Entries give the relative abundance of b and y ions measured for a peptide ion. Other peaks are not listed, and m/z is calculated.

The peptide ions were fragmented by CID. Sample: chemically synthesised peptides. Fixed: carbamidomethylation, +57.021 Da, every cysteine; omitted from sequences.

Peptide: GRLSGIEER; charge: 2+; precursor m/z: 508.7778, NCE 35
<pre>
175.119=0.220 [y1+]
214.130=0.060 [b2+]
292.679=0.030 [b6++]
304.162=0.900 [y2+]
327.214=0.030 [b3+]
345.674=0.010 [y6++]
414.246=0.030 [b4+]
433.204=0.040 [y3+]
471.267=0.060 [b5+]
480.267=0.020 [y8++]
546.288=0.020 [y4+]
584.352=0.140 [b6+]
603.310=0.100 [y5+]
690.342=0.190 [y6+]
713.394=1.000 [b7+]
803.426=0.220 [y7+]
842.437=0.240 [b8+]
</pre>

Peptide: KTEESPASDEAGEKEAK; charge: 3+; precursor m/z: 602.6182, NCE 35
<pre>
218.150=0.130 [y2+]
230.150=0.020 [b2+]
244.621=0.010 [b4++]
331.179=0.030 [y6++]
347.193=0.020 [y3+]
359.193=0.020 [b3+]
366.698=0.090 [y7++]
372.182=0.010 [b7++]
431.219=0.080 [y8++]
473.212=0.020 [b9++]
475.287=0.040 [y4+]
488.235=0.050 [b4+]
488.733=0.060 [y9++]
532.249=0.040 [y10++]
537.733=0.040 [b10++]
567.767=0.020 [y11++]
573.251=0.030 [b11++]
575.267=0.060 [b5+]
616.294=0.110 [y12++]
659.810=0.160 [y13++]
661.352=0.200 [y6+]
666.284=0.010 [b13++]
724.331=0.100 [y14++]
730.331=0.030 [b14++]
732.389=0.140 [y7+]
743.357=0.080 [b7+]
788.852=0.540 [y15++]
794.852=0.830 [b15++]
830.389=0.240 [b8+]
839.376=1.000 [y16++]
861.431=0.060 [y8+]
945.416=0.110 [b9+]
976.458=0.040 [y9+]
1063.490=0.030 [y10+]
1074.459=0.050 [b10+]
1145.496=0.020 [b11+]
1231.580=0.030 [y12+]
1331.560=0.030 [b13+]
</pre>

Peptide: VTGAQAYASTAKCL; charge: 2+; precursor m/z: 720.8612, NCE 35
<pre>
258.145=0.030 [b3+]
292.133=0.770 [y2+]
329.182=0.110 [b4+]
420.228=0.400 [y3+]
457.241=0.170 [b5+]
491.265=0.350 [y4+]
528.278=0.250 [b6+]
556.774=0.050 [y10++]
575.299=0.080 [b12++]
592.312=0.510 [y5+]
620.803=0.120 [y12++]
655.314=0.730 [b13++]
671.327=0.340 [y13++]
679.344=1.000 [y6+]
691.341=0.390 [b7+]
750.381=0.780 [y7+]
762.378=0.440 [b8+]
849.410=0.110 [b9+]
913.445=0.920 [y8+]
950.458=0.140 [b10+]
984.482=0.770 [y9+]
1021.495=0.600 [b11+]
1112.541=0.400 [y10+]
1149.590=0.850 [b12+]
1183.578=0.060 [y11+]
1240.599=0.450 [y12+]
1309.620=0.040 [b13+]
1341.647=0.010 [y13+]
</pre>

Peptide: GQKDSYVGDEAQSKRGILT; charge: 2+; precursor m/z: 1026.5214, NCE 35
<pre>
429.209=0.090 [b4+]
516.241=0.020 [b5+]
559.356=0.080 [y5+]
575.754=0.020 [b11++]
679.305=0.070 [b6+]
683.299=0.020 [b13++]
687.451=0.060 [y6+]
747.347=0.020 [b14++]
774.483=0.140 [y7+]
778.373=0.160 [b7+]
812.420=0.240 [y15++]
825.398=0.070 [b15++]
835.394=0.030 [b8+]
853.908=0.030 [b16++]
869.934=0.160 [y16++]
902.542=0.130 [y8+]
910.450=0.500 [b17++]
933.981=0.260 [y17++]
950.421=0.360 [b9+]
966.992=1.000 [b18++]
973.579=0.200 [y9+]
998.011=0.010 [y18++]
1079.464=0.070 [b10+]
1102.621=0.640 [y10+]
1150.501=0.030 [b11+]
1217.648=0.070 [y11+]
1274.670=0.540 [y12+]
1278.560=0.090 [b12+]
1365.592=0.030 [b13+]
1373.738=0.250 [y13+]
1493.687=0.070 [b14+]
1536.802=0.050 [y14+]
1623.834=0.230 [y15+]
1738.861=0.050 [y16+]
</pre>

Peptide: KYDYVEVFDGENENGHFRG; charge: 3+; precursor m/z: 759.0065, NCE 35
<pre>
232.140=0.040 [y2+]
258.638=0.040 [y4++]
285.632=0.010 [b4++]
287.148=0.030 [y5++]
292.166=0.040 [b2+]
335.166=0.020 [b5++]
344.170=0.080 [y6++]
379.209=0.230 [y3+]
399.687=0.060 [b6++]
407.193=0.080 [b3+]
408.691=0.040 [y7++]
449.221=0.070 [b7++]
465.712=0.140 [y8++]
516.268=0.110 [y4+]
522.755=0.020 [b8++]
530.234=0.040 [y9++]
558.745=0.350 [y10++]
570.256=0.070 [b4+]
573.289=0.230 [y5+]
608.780=0.040 [b10++]
616.258=0.120 [y11++]
669.324=0.170 [b5+]
673.301=0.050 [b11++]
687.332=0.870 [y6+]
689.792=0.250 [y12++]
730.322=0.090 [b12++]
739.326=0.220 [y13++]
794.844=0.320 [b13++]
798.367=0.210 [b6+]
803.848=0.250 [y14++]
816.375=0.170 [y7+]
851.865=0.030 [b14++]
853.382=0.220 [y15++]
880.376=0.070 [b15++]
897.435=0.340 [b7+]
930.418=0.230 [y8+]
934.914=0.400 [y16++]
948.905=0.150 [b16++]
992.427=0.460 [y17++]
1022.440=0.090 [b17++]
1044.504=0.120 [b8+]
1059.460=0.040 [y9+]
1073.959=1.000 [y18++]
1100.490=0.040 [b18++]
1116.482=0.210 [y10+]
1159.531=0.240 [b9+]
1216.552=0.040 [b10+]
1231.509=0.120 [y11+]
1345.595=0.080 [b11+]
1378.577=0.080 [y12+]
1459.638=0.020 [b12+]
1477.646=0.030 [y13+]
1588.680=0.020 [b13+]
1606.688=0.020 [y14+]
</pre>

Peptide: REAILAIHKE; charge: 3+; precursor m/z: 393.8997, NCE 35
<pre>
143.579=0.040 [b2++]
148.060=0.040 [y1+]
207.111=0.060 [y3++]
263.653=0.210 [y4++]
276.155=0.120 [y2+]
286.151=0.020 [b2+]
292.182=0.070 [b5++]
299.171=0.310 [y5++]
327.700=0.100 [b6++]
355.713=0.390 [y6++]
357.188=0.220 [b3+]
413.214=0.440 [y3+]
447.774=0.020 [y8++]
452.772=0.170 [b8++]
470.272=1.000 [b4+]
512.295=0.030 [y9++]
516.819=0.320 [b9++]
526.298=0.710 [y4+]
583.356=0.490 [b5+]
597.336=0.590 [y5+]
654.393=0.330 [b6+]
710.420=0.090 [y6+]
767.477=0.060 [b7+]
</pre>

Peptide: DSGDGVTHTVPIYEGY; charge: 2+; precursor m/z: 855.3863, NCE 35
<pre>
368.145=0.020 [y3+]
485.217=0.010 [b10++]
531.205=0.150 [b6+]
533.744=0.010 [b11++]
590.288=0.030 [y10++]
639.822=0.030 [y11++]
644.293=0.010 [y5+]
668.333=0.010 [y12++]
671.817=0.080 [b13++]
725.846=0.020 [y13++]
736.339=0.350 [b14++]
741.345=0.990 [y6+]
754.357=0.050 [y14++]
764.849=0.270 [b15++]
769.311=0.030 [b8+]
797.873=0.050 [y15++]
840.414=0.040 [y7+]
870.359=0.020 [b9+]
941.461=0.020 [y8+]
969.427=1.000 [b10+]
1066.480=0.020 [b11+]
1078.520=0.040 [y9+]
1179.564=0.310 [b12+]
1278.636=0.010 [y11+]
1335.658=0.010 [y12+]
1342.627=0.140 [b13+]
1471.670=0.010 [b14+]
</pre>

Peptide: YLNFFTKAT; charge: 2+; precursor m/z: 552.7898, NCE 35
<pre>
191.103=0.070 [y2+]
277.155=0.340 [b2+]
319.198=0.120 [y3+]
391.198=0.230 [b3+]
414.716=0.040 [y7++]
420.245=0.210 [y4+]
457.742=0.040 [b7++]
471.258=0.080 [y8++]
493.261=0.400 [b8++]
538.266=0.190 [b4+]
567.314=0.440 [y5+]
685.334=0.110 [b5+]
714.382=0.320 [y6+]
786.382=0.090 [b6+]
828.425=1.000 [y7+]
914.477=0.230 [b7+]
941.509=0.030 [y8+]
985.514=0.500 [b8+]
</pre>

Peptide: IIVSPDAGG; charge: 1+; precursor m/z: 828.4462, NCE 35
<pre>
413.276=0.050 [b4+]
416.178=1.000 [y5+]
503.210=0.850 [y6+]
510.329=0.030 [b5+]
602.278=0.360 [y7+]
625.356=0.070 [b6+]
696.393=0.660 [b7+]
715.362=0.020 [y8+]
753.414=0.310 [b8+]
</pre>

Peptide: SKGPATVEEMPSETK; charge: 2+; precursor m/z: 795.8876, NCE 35
<pre>
248.160=0.095 [y2+]
273.156=0.027 [b3+]
377.203=0.041 [y3+]
441.246=0.054 [b5+]
464.235=0.054 [y4+]
475.710=0.054 [y8++]
525.245=0.041 [y9++]
542.293=0.108 [b6+]
561.288=0.824 [y5+]
564.274=0.014 [b11++]
575.768=0.027 [y10++]
611.287=0.014 [y11++]
641.362=0.216 [b7+]
659.813=0.081 [y12++]
672.311=0.027 [b13++]
688.324=0.406 [y13++]
692.328=0.581 [y6+]
722.835=0.081 [b14++]
752.372=0.176 [y14++]
770.404=0.135 [b8+]
821.371=0.243 [y7+]
899.447=0.216 [b9+]
950.414=0.824 [y8+]
1030.487=0.487 [b10+]
1049.482=0.608 [y9+]
1127.540=0.027 [b11+]
1150.530=0.392 [y10+]
1214.572=0.027 [b12+]
1221.567=0.095 [y11+]
1318.620=0.297 [y12+]
1343.615=0.365 [b13+]
1375.641=1.000 [y13+]
1444.662=0.081 [b14+]
</pre>

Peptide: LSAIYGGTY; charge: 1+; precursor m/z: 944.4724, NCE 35
<pre>
272.160=0.031 [b3+]
283.129=0.031 [y2+]
340.150=0.094 [y3+]
385.245=0.062 [b4+]
397.172=0.031 [y4+]
548.308=0.469 [b5+]
560.235=1.000 [y5+]
605.329=0.234 [b6+]
662.351=0.266 [b7+]
673.319=0.250 [y6+]
744.356=0.219 [y7+]
763.398=0.781 [b8+]
831.388=0.047 [y8+]
</pre>

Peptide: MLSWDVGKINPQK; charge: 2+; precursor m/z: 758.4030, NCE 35
<pre>
245.132=0.040 [b2+]
275.171=0.020 [y2+]
332.164=0.070 [b3+]
372.224=0.240 [y3+]
442.272=0.030 [y8++]
459.231=0.020 [b8++]
486.267=0.210 [y4+]
499.785=0.040 [y9++]
515.773=0.250 [b9++]
518.243=0.020 [b4+]
572.795=0.010 [b10++]
592.825=0.250 [y10++]
599.351=0.160 [y5+]
621.321=0.020 [b11++]
633.270=0.150 [b5+]
636.341=1.000 [y11++]
685.350=0.060 [b12++]
692.883=0.160 [y12++]
727.446=0.150 [y6+]
732.339=0.090 [b6+]
784.468=0.580 [y7+]
789.360=0.030 [b7+]
883.536=0.400 [y8+]
917.455=0.080 [b8+]
998.563=0.380 [y9+]
1030.539=0.240 [b9+]
1144.582=0.420 [b10+]
1184.642=0.120 [y10+]
1241.635=0.020 [b11+]
1271.674=0.180 [y11+]
1369.693=0.090 [b12+]
</pre>

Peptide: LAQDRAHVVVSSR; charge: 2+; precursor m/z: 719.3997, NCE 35
<pre>
262.151=0.040 [y2+]
313.187=0.020 [b3+]
349.183=0.080 [y3+]
396.709=0.110 [b7++]
428.214=0.060 [b4+]
446.243=0.260 [b8++]
448.251=0.120 [y4+]
495.778=0.160 [b9++]
505.796=1.000 [y9++]
545.312=0.100 [b10++]
547.320=0.250 [y5+]
563.310=0.050 [y10++]
584.315=0.190 [b5+]
588.828=0.050 [b11++]
627.339=0.050 [y11++]
632.344=0.050 [b12++]
646.388=0.240 [y6+]
655.352=0.100 [b6+]
662.858=0.090 [y12++]
783.447=0.260 [y7+]
792.411=0.110 [b7+]
854.484=0.380 [y8+]
891.480=0.190 [b8+]
990.548=0.170 [b9+]
1089.616=0.190 [b10+]
1176.648=0.020 [b11+]
1263.680=0.070 [b12+]
</pre>